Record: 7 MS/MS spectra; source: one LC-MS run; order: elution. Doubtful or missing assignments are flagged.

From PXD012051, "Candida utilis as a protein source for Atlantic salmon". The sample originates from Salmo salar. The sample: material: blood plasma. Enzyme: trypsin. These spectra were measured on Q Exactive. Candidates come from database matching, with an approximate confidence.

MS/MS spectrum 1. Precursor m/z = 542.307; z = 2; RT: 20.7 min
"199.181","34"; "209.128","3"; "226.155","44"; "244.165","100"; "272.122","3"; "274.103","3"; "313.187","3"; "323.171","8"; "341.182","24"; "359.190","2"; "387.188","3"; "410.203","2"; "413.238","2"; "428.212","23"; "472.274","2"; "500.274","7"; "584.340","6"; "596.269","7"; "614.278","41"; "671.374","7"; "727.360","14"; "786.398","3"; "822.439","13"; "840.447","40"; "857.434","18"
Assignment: LLADSPKDPK (firm)
Observed mass: 1082.599 Da
Order not shown by the fragments: P6-K7, P9-K10
Fragment matches:
- y2, 244.165
- y2-H2O, 226.155
- b8, 840.447
- a2, 199.181
- y3-H2O, 341.182
- internal DSPK, 428.212
- y8, 857.434
- b8-H2O, 822.439
- y6, 671.374
- b5, 500.274
- y5, 584.340
- internal ADS, 274.103
- y7, 786.398
- internal LADS, 387.188
- internal SPK, 313.187
- b4, 413.238
- y3, 359.190
- a5, 472.274

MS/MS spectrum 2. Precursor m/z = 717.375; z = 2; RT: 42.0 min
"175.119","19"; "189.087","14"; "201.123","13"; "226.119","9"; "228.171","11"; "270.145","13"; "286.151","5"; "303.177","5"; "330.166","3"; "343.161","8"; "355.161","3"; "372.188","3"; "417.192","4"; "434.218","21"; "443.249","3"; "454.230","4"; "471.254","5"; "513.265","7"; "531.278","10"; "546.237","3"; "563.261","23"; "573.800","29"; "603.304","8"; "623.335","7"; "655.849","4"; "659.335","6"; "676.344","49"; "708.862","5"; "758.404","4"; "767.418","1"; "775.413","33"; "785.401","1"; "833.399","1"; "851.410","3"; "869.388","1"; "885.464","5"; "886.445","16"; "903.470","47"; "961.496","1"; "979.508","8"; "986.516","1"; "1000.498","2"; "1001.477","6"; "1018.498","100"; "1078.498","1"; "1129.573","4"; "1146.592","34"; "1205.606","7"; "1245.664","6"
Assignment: TSVKDQVIEMQR (firm)
Species: Salmo salar
Observed mass: 1432.735 Da
Order not shown by the fragments: T1-S2
Fragment matches:
- y8, 1018.498
- y5, 676.344
- y7, 903.470
- y9, 1146.592
- y6, 775.413
- y9++, 573.800
- y4, 563.261
- y3, 434.218
- y1, 175.119
- y7-NH3, 886.445
- b2, 189.087
- b3-H2O, 270.145
- internal VK, 228.171
- b5, 531.278
- internal DQV, 343.161
- y10++, 623.335
- b5-H2O, 513.265
- y8-NH3, 1001.477
- y10, 1245.664
- b6, 659.335
- y2-NH3, 286.151
- y2, 303.177
- parent-NH3++, 708.862
- y7-H2O, 885.464
- internal VKDQ, 471.254
- b7, 758.404
- y3-NH3, 417.192
- y9-NH3, 1129.573
- y4-NH3, 546.237
- internal KDQ, 372.188

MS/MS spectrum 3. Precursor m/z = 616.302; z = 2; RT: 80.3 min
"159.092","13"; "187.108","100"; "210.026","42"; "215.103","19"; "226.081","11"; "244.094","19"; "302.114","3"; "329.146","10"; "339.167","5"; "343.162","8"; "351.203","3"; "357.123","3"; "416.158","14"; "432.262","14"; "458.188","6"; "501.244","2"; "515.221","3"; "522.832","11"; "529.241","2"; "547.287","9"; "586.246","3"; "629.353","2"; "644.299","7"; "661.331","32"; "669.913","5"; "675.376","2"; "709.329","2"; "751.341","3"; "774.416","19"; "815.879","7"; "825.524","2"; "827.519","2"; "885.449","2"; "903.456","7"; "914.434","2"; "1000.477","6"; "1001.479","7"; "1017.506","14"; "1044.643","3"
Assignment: DVNEINDWVK (firm)
Observed mass: 1230.589 Da
Order not shown by the fragments: D1-V2, W8-K10
Fragment matches:
- a2, 187.108
- y5, 661.331
- y6, 774.416
- b2, 215.103
- internal NE, 244.094
- y3, 432.262
- internal NDW, 416.158
- y8, 1017.506
- imm W, 159.092
- internal NE-H2O, 226.081
- b3, 329.146
- y4, 547.287
- internal VNE, 343.162
- y7, 903.456
- y8-NH3 isotope, 1001.479
- y5-NH3, 644.299
- b4, 458.188
- y8-NH3, 1000.477
- internal DW, 302.114
- internal INDW, 529.241
- y7-H2O, 885.449

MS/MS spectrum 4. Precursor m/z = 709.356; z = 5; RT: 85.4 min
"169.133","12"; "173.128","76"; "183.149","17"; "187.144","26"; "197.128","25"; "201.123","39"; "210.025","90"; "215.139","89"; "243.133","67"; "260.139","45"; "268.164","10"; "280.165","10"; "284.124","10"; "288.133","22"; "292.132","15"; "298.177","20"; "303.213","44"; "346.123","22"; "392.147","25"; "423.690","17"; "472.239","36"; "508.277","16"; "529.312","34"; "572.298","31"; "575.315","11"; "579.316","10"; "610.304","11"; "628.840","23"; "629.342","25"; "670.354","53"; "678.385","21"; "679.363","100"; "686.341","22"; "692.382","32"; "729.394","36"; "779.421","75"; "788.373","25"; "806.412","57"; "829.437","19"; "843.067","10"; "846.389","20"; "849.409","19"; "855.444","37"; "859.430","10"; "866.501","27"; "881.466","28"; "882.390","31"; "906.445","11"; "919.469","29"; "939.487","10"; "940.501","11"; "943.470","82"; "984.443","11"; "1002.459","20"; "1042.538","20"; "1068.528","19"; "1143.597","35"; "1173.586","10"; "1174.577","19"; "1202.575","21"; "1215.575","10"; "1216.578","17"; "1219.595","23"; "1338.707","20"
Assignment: IESEESIYLESHGLDSPVTVTITVHNYPEKR (good)
Species: Salmo salar
Observed mass: 3541.744 Da
Order not shown by the fragments: I1-E2, S3-I7, Y8-V18, T19-V20, N26-Y27, P28-E29, K30-R31
Fragment matches:
- y11++, 679.363
- a2, 215.139
- y7, 943.470
- internal SI-CO, 173.128
- y13++, 779.421
- b2, 243.133
- y6, 806.412
- y11-H2O++, 670.354
- y2, 303.213
- internal SI, 201.123
- y7++, 472.239
- y9, 1143.597
- y4, 529.312
- y9++, 572.298
- b7, 788.373
- y10++ isotope, 629.342
- internal PV, 197.128
- y10++, 628.840
- internal ESE, 346.123
- y8, 1042.538
- internal PVT, 298.177
- internal PV-CO, 169.133
- internal PVT-H2O, 280.165

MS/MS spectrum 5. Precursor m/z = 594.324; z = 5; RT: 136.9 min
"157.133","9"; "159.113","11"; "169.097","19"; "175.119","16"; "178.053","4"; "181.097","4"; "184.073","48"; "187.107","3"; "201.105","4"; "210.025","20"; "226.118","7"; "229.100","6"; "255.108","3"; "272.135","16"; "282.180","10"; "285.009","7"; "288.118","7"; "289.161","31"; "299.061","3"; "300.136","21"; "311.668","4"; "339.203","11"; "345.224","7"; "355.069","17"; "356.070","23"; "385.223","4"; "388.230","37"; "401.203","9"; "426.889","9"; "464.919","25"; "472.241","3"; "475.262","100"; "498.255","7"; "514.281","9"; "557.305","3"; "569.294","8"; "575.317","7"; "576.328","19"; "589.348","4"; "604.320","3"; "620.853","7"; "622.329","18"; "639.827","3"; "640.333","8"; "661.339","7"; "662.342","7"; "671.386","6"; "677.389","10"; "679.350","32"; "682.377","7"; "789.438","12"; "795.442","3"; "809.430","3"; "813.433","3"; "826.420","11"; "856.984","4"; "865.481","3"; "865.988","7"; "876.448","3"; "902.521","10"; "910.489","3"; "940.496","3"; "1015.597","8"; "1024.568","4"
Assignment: MPAITDALLKFINKYHTAIFGFSVNR (good)
Species: Salmo salar
Observed mass: 2966.584 Da
Order not shown by the fragments: M1-P2, I4-I19
Fragment matches:
- y4, 475.262
- y3, 388.230
- y6, 679.350
- y2, 289.161
- b3, 300.136
- internal PA, 169.097
- y5, 622.329
- y1, 175.119
- y2-NH3, 272.135
- internal SV-CO, 159.113
- y7, 826.420
- internal PAI, 282.180
- internal AITD, 401.203
- internal PAITDA, 569.294
- internal TDA, 288.118
- internal PAITD, 498.255
- y6-H2O, 661.339
- b2, 229.100
- a2, 201.105
- y5++, 311.668
- y5-H2O, 604.320
- internal SV, 187.107

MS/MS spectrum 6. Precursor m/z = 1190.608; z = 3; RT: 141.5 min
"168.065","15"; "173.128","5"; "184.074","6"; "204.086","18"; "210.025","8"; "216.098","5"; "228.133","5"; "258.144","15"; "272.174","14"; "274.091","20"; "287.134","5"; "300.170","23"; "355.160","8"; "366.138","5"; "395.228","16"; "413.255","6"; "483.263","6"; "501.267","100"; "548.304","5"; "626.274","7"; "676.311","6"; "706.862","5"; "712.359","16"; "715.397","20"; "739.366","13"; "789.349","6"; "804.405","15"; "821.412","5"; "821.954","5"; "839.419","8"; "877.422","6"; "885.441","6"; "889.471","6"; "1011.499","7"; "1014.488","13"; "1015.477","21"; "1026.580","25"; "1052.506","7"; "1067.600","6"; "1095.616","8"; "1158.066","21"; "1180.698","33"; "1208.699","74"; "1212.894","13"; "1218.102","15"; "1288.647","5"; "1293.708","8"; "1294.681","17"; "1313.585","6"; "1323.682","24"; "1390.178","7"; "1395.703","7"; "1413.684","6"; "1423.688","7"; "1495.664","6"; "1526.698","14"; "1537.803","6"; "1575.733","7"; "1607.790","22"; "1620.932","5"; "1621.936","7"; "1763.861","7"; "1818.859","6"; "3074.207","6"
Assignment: SITIGEHTINLDEIASQISNFEMPTITIPEQK (tentative)
Observed mass: 3568.802 Da
Fragment matches:
- y4, 501.267
- y9, 1026.580
- y6, 715.397
- b12, 1294.681
- b13++, 712.359
- b15++, 804.405
- y2-NH3, 258.144
- internal PEQ, 355.160
- b8, 839.419
- b13, 1423.688
- a13, 1395.703
- y4-H2O, 483.263
- a2, 173.128
- internal ASQ, 287.134
- b8-H2O, 821.412

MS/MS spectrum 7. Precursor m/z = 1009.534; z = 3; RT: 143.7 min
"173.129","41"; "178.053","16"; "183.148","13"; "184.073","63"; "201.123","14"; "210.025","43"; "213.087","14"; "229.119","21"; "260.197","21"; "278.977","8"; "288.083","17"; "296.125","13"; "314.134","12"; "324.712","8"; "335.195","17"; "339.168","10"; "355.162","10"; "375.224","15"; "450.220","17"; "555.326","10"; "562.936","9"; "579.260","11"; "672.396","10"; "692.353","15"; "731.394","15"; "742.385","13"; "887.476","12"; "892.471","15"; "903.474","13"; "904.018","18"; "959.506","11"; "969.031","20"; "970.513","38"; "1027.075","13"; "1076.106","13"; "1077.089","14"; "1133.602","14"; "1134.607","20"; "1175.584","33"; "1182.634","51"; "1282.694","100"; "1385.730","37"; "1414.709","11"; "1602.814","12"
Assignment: GDDITM(+15.99)VLILPLKDTPLSEVEENLDLK (good)
Species: Salmo salar
Observed mass: 3025.580 Da
Order not shown by the fragments: G1-D3, I4-I9, P11-T15, P16-L17, S18-E19, V20-E21, E22-L24, L26-K27
Fragment matches:
- y17++, 970.513
- y12, 1385.730
- y10, 1175.584
- y2, 260.197
- b3, 288.083
- y3, 375.224
- y6, 731.394
- y18++, 1027.075
- internal DTP-H2O, 296.125
- internal DTP, 314.134
- y8, 959.506